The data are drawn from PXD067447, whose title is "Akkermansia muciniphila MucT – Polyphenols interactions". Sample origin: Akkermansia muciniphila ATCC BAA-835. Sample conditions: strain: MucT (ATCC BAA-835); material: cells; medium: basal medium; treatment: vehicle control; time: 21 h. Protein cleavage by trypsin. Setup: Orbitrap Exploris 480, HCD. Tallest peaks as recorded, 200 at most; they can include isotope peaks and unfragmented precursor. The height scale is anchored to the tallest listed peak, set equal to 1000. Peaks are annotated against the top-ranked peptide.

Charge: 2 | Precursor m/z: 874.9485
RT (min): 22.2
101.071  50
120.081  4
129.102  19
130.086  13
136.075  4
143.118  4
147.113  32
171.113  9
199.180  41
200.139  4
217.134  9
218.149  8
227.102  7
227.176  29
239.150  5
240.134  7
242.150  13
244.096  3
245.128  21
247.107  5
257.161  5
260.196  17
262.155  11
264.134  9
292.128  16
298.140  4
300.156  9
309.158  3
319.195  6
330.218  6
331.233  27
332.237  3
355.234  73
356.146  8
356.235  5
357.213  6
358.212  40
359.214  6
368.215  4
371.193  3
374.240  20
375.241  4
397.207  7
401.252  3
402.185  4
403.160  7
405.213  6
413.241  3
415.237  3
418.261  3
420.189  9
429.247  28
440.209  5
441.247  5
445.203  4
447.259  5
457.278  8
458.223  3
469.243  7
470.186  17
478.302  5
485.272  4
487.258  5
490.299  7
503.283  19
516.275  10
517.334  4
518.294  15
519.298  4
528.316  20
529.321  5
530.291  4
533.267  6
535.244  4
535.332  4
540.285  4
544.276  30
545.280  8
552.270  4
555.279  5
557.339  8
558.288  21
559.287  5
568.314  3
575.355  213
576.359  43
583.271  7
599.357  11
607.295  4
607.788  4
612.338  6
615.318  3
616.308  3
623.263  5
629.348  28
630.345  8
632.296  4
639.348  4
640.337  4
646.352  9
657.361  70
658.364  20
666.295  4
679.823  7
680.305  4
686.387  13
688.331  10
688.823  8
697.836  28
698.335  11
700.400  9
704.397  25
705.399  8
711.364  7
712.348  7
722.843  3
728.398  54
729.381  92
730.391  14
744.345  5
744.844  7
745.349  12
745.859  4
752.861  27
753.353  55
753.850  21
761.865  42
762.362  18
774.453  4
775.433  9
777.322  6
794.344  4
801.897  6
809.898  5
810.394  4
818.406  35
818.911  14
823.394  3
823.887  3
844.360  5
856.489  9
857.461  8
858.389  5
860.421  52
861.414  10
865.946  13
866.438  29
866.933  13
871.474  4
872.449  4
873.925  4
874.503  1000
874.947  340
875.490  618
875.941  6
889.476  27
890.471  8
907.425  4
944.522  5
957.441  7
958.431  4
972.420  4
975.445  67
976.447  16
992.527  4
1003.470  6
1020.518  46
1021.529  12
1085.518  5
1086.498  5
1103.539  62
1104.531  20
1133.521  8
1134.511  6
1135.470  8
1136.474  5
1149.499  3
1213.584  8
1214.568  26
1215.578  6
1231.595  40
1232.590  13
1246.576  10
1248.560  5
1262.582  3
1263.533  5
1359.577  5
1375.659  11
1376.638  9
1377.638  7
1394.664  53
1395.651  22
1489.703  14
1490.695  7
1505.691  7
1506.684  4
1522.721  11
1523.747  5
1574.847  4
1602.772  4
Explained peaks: 147.113 -> y1, 260.196 -> y2, 374.240 -> y3, 503.283 -> y4, 729.381 -> y6, 860.421 -> y7, 975.445 -> y8, 1103.539 -> y9, 552.270 -> y9++, 1231.595 -> y10, 616.308 -> y10++, 1394.664 -> y11, 697.836 -> y11++, 1522.721 -> y12, 761.865 -> y12++, 818.406 -> y13++, 227.176 -> b2, 355.234 -> b3, 518.294 -> b4, 646.352 -> b5, 774.453 -> b6, 889.476 -> b7, 1020.518 -> b8, 1375.659 -> b11, 688.331 -> b11++, 1489.703 -> b12, 745.349 -> b12++, 1602.772 -> b13, 801.897 -> b13++, 129.102 -> y1-H2O, 130.086 -> y1-NH3, 357.213 -> y3-NH3, 485.272 -> y4-H2O, 711.364 -> y6-H2O, 712.348 -> y6-NH3, 957.441 -> y8-H2O, 1213.584 -> y10-H2O, 1214.568 -> y10-NH3, 607.295 -> y10-H2O++, 607.788 -> y10-NH3++, 1376.638 -> y11-H2O, 688.823 -> y11-H2O++, 1505.691 -> y12-NH3, 752.861 -> y12-H2O++, 753.353 -> y12-NH3++, 809.898 -> y13-NH3++, 871.474 -> b7-H2O, 872.449 -> b7-NH3, 679.823 -> b11-NH3++, 199.180 -> a2, 490.299 -> a4, 992.527 -> a8, 865.946 -> precursor-H2O++, 866.438 -> precursor-NH3++, 874.947 -> precursor++, 227.102 -> int PE, 242.150 -> int LQ, 257.161 -> int QK, 264.134 -> int QY-CO, 292.128 -> int QY, 356.146 -> int PEE, 405.213 -> int LQY, 420.189 -> int QYQ, 470.186 -> int PEEN, 583.271 -> int PEENI, 101.071 -> Q immonium, 136.075 -> Y immonium, 356.235 -> b3 13C, 375.241 -> y3 13C, 519.298 -> b4 13C, 698.335 -> y11++ 13C, 730.391 -> y6 13C, 753.850 -> y12-NH3++ 13C, 762.362 -> y12++ 13C, 810.394 -> y13-NH3++ 13C, 818.911 -> y13++ 13C, 866.933 -> precursor-NH3++ 13C, 976.447 -> y8 13C, 1021.529 -> b8 13C, 1215.578 -> y10-NH3 13C, 1232.590 -> y10 13C, 1377.638 -> y11-H2O 13C, 1490.695 -> b12 13C, 1506.684 -> y12-NH3 13C
Match: LLQYQKDMPEENIK 0.99
Mods: none | Formula: C77H125N19O25S | Monoisotopic mass: 1747.8815 Da | Cleavages seen: 12 of 13 | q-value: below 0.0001 | Protein's organism: Akkermansia muciniphila | Measured neutral mass: 1747.882 Da